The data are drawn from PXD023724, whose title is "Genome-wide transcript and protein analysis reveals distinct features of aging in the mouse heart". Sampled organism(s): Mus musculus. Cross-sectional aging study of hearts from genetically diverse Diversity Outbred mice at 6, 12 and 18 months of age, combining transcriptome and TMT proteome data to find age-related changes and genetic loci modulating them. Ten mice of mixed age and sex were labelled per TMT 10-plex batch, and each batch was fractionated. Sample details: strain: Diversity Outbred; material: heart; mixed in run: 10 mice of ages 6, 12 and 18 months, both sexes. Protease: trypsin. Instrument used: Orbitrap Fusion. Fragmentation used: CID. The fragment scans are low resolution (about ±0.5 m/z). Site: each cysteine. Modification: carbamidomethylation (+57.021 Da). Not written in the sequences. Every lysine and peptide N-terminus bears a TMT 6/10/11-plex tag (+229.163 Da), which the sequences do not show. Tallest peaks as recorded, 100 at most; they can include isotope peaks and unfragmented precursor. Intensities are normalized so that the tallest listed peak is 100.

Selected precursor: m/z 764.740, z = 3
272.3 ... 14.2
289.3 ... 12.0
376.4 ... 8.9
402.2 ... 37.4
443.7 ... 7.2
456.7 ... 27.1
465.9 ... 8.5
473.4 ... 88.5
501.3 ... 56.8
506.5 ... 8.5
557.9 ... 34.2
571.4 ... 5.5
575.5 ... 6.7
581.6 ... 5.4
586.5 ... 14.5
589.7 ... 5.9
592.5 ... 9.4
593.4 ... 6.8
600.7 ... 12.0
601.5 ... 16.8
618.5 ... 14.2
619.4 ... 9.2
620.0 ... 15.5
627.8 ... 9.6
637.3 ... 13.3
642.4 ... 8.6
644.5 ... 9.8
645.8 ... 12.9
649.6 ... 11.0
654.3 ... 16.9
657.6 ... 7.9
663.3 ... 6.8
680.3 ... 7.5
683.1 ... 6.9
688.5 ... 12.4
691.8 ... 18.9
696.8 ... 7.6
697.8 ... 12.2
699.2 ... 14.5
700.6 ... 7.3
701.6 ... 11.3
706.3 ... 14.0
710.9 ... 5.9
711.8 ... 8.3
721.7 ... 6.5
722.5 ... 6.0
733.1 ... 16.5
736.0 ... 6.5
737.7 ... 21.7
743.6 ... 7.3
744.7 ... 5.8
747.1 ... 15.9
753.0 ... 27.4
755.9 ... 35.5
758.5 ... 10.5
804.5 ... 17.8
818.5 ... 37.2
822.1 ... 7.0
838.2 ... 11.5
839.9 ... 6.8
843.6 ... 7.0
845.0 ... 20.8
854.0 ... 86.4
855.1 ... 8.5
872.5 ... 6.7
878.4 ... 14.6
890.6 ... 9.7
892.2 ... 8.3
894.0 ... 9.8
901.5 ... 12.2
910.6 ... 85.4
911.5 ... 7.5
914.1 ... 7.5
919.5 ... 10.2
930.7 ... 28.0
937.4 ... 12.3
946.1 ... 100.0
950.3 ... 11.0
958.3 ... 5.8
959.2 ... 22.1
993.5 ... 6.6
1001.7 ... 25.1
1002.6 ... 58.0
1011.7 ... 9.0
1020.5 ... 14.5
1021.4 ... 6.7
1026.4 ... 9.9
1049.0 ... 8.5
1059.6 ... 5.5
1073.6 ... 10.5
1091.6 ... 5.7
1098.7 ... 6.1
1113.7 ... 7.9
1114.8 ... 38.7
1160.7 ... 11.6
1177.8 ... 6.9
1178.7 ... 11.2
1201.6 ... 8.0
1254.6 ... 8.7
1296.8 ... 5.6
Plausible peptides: {"AAASLDTAALSATDM[+15.9949]ALALNR": "confident"}
Explained intensity: 49%
Cleavages seen: 14 of 20
Taxon: Mus musculus
Residues the ladder does not order: A1-D6, T7-A8
Peak assignments: y2-NH3 272.3; y2 289.3; y3 402.2; y4 473.4; b10++ 557.9; y5 586.5; b11-H2O++ 592.5; b11++ 601.5; y6 657.6; b14-H2O++ 736.0; b6 758.5; y7 804.5; b15++ 818.5; b16++ 854.0; y8-H2O or b17-H2O++ 901.5; b17++ 910.6; y8 919.5; b8 930.7; b18++ 946.1; b9 1001.7; b19++ 1002.6; y9 1020.5; y9 isotope 1021.4; b20++ 1059.6; y10 1091.6; b10 1114.8; y11 1178.7; b11 1201.6